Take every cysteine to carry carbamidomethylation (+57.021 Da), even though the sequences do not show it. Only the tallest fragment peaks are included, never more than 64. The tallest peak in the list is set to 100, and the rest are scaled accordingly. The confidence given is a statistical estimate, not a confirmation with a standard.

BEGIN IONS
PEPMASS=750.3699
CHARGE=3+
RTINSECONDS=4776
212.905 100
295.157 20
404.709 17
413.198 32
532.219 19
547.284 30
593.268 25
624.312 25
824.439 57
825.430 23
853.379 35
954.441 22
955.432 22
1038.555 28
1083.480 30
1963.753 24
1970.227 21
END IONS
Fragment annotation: y5 = 624.312, y7 +SL = 824.439, y9 +TI = 1038.555, b5 = 593.268, b7 +PY = 853.379, b8 +T = 954.441, b9 +E = 1083.480
Likeliest peptide: TGYRDPYTEQTISLFQAMK - 90%
Modifications: none | Error: +2.0 ppm | Intensity explained: 42% | Bond coverage: 7 of 18 | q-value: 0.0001 | Organism: Homo sapiens | Neutral mass: 2248.088 Da | Specificity: one end was not made by the enzyme | Order not shown by the fragments: T1-D5, P6-Y7, T11-I12, S13-L14, F15-K19

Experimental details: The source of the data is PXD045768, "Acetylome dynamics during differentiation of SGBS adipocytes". The sample originates from Homo sapiens. Experimental condition: strain: SGBS; material: differentiating adipocytes (cells); treatment: adipogenic differentiation; extract: acetyl-lysine immunoaffinity enriched peptides. Enzyme: trypsin. Measurements were performed with Q Exactive HF as the instrument.